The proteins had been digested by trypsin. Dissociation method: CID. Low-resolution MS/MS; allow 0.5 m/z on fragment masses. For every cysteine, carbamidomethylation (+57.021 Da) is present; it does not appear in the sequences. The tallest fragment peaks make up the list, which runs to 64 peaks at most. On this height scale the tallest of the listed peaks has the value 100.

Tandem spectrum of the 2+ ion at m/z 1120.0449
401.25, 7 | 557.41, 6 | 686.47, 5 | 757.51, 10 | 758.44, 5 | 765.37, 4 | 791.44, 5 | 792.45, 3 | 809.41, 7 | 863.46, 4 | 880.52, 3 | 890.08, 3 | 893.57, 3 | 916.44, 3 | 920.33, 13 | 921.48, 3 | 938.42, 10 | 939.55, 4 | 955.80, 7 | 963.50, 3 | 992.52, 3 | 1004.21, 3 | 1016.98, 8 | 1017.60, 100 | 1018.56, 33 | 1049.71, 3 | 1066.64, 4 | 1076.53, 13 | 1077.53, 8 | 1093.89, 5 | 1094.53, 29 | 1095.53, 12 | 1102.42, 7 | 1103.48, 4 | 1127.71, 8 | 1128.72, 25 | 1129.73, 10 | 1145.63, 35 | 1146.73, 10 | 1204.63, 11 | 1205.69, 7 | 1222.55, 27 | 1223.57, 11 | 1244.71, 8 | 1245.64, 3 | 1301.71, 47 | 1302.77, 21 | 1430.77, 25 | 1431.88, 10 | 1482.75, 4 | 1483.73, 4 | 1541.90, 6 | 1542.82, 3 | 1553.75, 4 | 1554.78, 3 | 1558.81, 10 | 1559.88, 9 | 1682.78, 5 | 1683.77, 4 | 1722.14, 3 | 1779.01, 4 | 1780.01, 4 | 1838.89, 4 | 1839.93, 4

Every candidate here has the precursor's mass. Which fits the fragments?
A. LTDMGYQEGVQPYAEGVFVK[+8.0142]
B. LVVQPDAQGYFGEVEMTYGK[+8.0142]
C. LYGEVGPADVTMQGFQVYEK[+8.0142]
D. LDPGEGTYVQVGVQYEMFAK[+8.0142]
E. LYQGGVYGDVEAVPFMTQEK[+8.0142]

Option A. Looking at matched b and y ions, we get 23 for A, 1 for B, 1 for C, 0 for D and 1 for E.

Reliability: very high, 99%
Annotation: y3 +FVK[+8.0142] 401.25, y5 +GV 557.41, y6 +E 686.47, y7 +A 757.51, y9 +PY 1017.60, y10 +Q 1145.63, y11 +V 1244.71, y12 +G 1301.71, y13 +E 1430.77, y14 +Q 1558.81, y16 +GY 1779.01, y16++ 890.08, b7 809.41, b8 +E 938.42, b10 +GV 1094.53, b11 +Q 1222.55, b13 +PY 1482.75, b14 +A 1553.75, b15 +E 1682.78, b17 +GV 1838.89, y10-H2O 1127.71, b7-H2O 791.44, b8-H2O 920.33, b10-H2O 1076.53, b11-H2O 1204.63, y7 13C 758.44, b8 13C 939.55, y9 13C 1018.56, b10 13C 1095.53, y10 13C 1146.73, b11-H2O 13C 1205.69, b11 13C 1223.57, y11 13C 1245.64, y12 13C 1302.77, y13 13C 1431.88, b13 13C 1483.73, b14 13C 1554.78, y14 13C 1559.88, b15 13C 1683.77, y16 13C 1780.01, b17 13C 1839.93